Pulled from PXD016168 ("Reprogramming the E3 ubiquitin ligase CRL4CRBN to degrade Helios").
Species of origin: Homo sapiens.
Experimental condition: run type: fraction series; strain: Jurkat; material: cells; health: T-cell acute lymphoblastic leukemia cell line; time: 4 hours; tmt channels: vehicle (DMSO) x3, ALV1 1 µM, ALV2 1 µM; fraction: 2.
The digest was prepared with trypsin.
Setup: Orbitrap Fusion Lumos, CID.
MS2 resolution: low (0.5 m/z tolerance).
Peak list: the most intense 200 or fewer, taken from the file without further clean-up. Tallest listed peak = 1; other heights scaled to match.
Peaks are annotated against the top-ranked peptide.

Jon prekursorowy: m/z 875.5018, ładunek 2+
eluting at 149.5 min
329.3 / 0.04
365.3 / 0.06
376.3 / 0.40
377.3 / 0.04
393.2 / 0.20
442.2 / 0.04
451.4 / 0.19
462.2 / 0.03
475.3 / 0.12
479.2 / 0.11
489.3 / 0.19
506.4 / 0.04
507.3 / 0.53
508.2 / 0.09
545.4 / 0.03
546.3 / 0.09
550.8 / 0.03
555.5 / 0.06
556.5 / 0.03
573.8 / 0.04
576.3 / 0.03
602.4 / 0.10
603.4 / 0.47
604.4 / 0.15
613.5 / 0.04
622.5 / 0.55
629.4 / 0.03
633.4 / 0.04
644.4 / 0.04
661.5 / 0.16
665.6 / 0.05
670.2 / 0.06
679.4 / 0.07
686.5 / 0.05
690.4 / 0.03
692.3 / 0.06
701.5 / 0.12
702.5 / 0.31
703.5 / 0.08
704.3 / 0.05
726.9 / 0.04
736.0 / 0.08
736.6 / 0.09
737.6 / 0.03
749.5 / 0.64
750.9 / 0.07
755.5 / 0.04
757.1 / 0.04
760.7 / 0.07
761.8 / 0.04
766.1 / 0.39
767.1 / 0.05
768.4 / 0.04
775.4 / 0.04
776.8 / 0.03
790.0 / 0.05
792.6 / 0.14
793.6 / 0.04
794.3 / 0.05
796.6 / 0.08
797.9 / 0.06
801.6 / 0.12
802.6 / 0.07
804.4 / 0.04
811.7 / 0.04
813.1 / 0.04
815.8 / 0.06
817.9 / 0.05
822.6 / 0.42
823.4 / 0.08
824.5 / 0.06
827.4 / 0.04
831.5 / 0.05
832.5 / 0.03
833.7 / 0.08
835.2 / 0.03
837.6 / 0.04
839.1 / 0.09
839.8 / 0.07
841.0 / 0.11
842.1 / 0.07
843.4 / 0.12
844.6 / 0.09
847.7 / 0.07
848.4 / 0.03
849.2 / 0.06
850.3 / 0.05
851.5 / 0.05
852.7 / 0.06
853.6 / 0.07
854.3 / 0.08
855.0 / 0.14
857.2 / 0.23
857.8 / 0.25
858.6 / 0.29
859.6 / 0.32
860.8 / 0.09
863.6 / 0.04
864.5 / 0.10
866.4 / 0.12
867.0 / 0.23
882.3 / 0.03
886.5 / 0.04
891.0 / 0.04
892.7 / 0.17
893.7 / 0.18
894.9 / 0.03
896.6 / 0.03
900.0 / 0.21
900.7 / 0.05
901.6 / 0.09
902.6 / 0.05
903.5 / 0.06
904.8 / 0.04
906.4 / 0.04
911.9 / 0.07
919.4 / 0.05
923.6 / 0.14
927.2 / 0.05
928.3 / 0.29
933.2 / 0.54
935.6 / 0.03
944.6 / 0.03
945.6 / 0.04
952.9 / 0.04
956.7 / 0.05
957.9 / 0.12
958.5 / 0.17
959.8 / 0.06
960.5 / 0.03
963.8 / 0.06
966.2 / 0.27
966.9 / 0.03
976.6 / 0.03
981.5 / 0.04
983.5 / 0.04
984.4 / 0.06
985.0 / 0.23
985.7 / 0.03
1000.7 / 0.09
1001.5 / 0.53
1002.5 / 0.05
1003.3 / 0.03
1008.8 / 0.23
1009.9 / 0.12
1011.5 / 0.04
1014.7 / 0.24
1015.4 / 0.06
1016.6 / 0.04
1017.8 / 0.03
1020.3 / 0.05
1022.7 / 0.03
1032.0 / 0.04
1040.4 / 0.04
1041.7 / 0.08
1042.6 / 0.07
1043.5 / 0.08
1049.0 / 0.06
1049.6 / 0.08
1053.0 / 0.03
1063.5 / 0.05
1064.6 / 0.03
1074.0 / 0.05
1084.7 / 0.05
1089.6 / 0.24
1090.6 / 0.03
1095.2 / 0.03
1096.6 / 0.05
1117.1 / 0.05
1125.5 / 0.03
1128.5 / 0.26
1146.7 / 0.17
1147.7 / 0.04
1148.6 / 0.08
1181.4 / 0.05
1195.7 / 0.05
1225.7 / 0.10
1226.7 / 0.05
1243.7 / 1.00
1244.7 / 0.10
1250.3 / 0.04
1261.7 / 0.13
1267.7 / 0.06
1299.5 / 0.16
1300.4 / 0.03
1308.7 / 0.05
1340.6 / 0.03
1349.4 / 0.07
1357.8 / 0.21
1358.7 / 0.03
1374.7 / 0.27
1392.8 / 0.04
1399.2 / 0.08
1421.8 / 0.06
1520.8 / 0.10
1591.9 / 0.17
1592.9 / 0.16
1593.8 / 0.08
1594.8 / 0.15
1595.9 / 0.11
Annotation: 376.3 y1 +K(tmt); 489.3 y2 +L; 602.4 y3 +L; 749.5 y4 +F; 864.5 y5 +D; 1089.6 y7 +PQ; 1146.7 y8 +G; 1243.7 y9 +P; 622.5 y9(2+); 1357.8 y10 +N; 393.2 b1 +(tmt)-Y; 507.3 b2 +N; 661.5 b4 +PG; 886.5 b6 +PQ; 1001.5 b7 +D; 1148.6 b8 +F; 1261.7 b9 +L; 1374.7 b10 +L; 1225.7 y9-18; 983.5 b7-18; 984.4 b7-17; 365.3 a1; 479.2 a2; 576.3 a3; 633.4 a4; 866.4 precursor-18(2+); 377.3 y1 iso1; 508.2 b2 iso1; 1002.5 b7 iso1; 1090.6 y7 iso1; 1147.7 y8 iso1; 1244.7 y9 iso1; 1358.7 y10 iso1
Possible identities:
1. (tmt)-YNPGPQDFLLK(tmt), 99%
Mods: a TMT 6/10/11-plex tag on the N-terminus and a TMT 6/10/11-plex tag on K11; Formula: C77[13C]8H130N16[15N]2O21; Share of listed intensity explained: 31%; Bonds covered: 9 of 10; From protein: DNA repair endonuclease XPF (ERCC4, Q92889); Position in protein: 844-854; Organism: Homo sapiens; Order not fixed by the main ion series: P5-Q6